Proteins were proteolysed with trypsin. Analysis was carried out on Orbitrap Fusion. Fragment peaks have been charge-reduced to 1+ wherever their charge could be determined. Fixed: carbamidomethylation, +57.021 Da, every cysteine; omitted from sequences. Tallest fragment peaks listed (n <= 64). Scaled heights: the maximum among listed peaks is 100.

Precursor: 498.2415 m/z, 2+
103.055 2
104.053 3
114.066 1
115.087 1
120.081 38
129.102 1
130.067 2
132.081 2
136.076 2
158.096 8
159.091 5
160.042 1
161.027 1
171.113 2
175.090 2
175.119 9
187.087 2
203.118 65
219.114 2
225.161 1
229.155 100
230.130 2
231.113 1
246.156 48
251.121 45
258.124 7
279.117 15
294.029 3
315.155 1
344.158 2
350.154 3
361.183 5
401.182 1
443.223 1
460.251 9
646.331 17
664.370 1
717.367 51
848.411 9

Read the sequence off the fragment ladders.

For precursor m/z 498.2415 and charge 2+: neutral mass 994.468 Da.

y series read C-terminus first; origin at water plus a proton (19.018):
y1 175.119: +156.101 = R
y2 246.156: +71.037 = A
y3 361.183: +115.027 = D
y4 460.251: +99.068 = V
y5 646.331: +186.080 = W
y6 717.367: +71.036 = A
y7 848.411: +131.044 = M
Delta mass, final y ion to intact peptide (MH+): 147.06 = F

Reading the b ions from the N-terminus, with a proton (1.007) as the start:
b2 279.117: +278.110 = tentatively D + Y, or F + M, order unknown
b3 350.154: +71.037 = A

It matches FMAWVDAR, which is 994.469 Da by calculation.

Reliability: almost certain, 99%
Peak annotations: 175.119 = y1, 246.156 = y2, 361.183 = y3, 460.251 = y4, 646.331 = y5, 717.367 = y6, 848.411 = y7, 279.117 = b2, 350.154 = b3, 344.158 = y3-NH3, 443.223 = y4-NH3, 315.155 = y5-NH3^2+, 251.121 = a2, 230.130 = int. AW-CO, 258.124 = int. AW, 401.182 = int. WVD, 104.053 = imm(M), 120.081 = imm(F), 159.091 = imm(W)